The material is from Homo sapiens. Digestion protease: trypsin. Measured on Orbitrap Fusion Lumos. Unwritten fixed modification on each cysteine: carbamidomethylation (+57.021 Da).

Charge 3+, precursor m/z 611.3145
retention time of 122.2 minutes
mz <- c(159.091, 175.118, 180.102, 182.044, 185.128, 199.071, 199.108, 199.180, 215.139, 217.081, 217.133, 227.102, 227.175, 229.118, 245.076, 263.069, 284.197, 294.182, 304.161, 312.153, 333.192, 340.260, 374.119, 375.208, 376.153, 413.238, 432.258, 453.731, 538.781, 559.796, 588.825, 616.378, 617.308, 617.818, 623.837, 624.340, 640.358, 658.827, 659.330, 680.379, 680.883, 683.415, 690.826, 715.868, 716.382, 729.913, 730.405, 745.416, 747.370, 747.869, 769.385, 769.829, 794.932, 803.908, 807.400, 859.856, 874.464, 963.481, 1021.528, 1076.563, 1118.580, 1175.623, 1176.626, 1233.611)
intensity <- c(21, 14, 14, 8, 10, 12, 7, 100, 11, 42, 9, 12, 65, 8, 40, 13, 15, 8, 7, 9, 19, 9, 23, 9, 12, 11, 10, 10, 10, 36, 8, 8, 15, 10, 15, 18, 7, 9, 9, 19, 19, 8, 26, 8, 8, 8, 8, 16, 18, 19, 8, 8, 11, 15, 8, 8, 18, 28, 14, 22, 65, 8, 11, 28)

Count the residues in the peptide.
It has 16 residues.

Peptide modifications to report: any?
Yes: deamidation on N1.

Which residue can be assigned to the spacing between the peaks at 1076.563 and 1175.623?
Gap of 99.060 observed, consistent with residue mass 99.068 for valine (V).

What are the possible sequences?
N(+0.98)EEVLAVLGHELGHWK
How sure: confident, 98%
Other possibilities: nothing close

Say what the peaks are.
y2 (333.192) | y5 (640.358) | y7 2+ (453.731) | y8 (963.481) | y9 (1076.563) | y9 2+ (538.781) | y10 (1175.623) | y11 2+ (623.837) | y12 2+ (680.379) | y13 2+ (729.913) | b2 (245.076) | b3 (374.119) | a2 (217.081) | int. VLA (284.197) | int. EVLA (413.238) | Imm-W (159.091) | y11 2+ 13C (624.340) | y12 2+ 13C (680.883) | y10 13C (1176.626)